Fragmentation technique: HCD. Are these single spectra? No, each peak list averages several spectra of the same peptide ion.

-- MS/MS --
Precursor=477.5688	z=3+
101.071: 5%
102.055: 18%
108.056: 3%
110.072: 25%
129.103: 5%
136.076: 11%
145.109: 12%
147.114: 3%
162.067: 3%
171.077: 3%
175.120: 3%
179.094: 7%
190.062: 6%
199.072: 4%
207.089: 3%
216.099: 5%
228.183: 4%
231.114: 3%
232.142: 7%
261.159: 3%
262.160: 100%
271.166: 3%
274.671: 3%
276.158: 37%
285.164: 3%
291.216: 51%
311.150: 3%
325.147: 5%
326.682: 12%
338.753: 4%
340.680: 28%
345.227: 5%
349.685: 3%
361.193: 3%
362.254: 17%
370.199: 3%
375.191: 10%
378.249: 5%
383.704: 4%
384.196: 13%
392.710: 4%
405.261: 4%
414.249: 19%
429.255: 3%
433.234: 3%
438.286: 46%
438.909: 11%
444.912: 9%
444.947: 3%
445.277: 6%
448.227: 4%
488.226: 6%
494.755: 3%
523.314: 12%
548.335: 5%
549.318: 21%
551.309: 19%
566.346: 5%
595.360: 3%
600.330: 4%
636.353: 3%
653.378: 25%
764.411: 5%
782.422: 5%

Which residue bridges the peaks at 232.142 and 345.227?
The interval measures 113.085 and matches leucine or isoleucine (L/I), residue mass 113.084.

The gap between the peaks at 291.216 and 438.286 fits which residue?
With a residue mass of 147.068, phenylalanine (F) matches the gap of 147.070.

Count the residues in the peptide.
9 amino acid residues.

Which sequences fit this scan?
1. [iTRAQ4plex]-SLS[Phospho]HESQFK[iTRAQ4plex]: very strong, 99%

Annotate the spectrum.
y1 at 291.216, y2 at 438.286, y3 at 566.346, y4 at 653.378, y5 at 782.422, b1 at 232.142, b2 at 345.227, b4^2 at 325.147, y3-H2O at 548.335, y3-NH3 at 549.318, y4-NH3 at 636.353, y5-H2O at 764.411, y7-H3PO4^2 at 494.755, b3-H3PO4 at 414.249, b4-H3PO4 at 551.309, b4-H3PO4^2 at 276.158, b5-H3PO4^2 at 340.680, b6-H3PO4^2 at 384.196, b7-H3PO4^2 at 448.227, p-H3PO4^3 at 444.912, SQ internal at 216.099, imm Q at 101.071, imm E at 102.055, imm H at 110.072, tag ion at 145.109

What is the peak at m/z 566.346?
The signal at m/z 566.346 corresponds to y3, namely the last 3 residues (QFK), charge 1+.

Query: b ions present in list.
b1, b2 and b4.

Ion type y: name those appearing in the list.
y1, y2, y3, y4 and y5.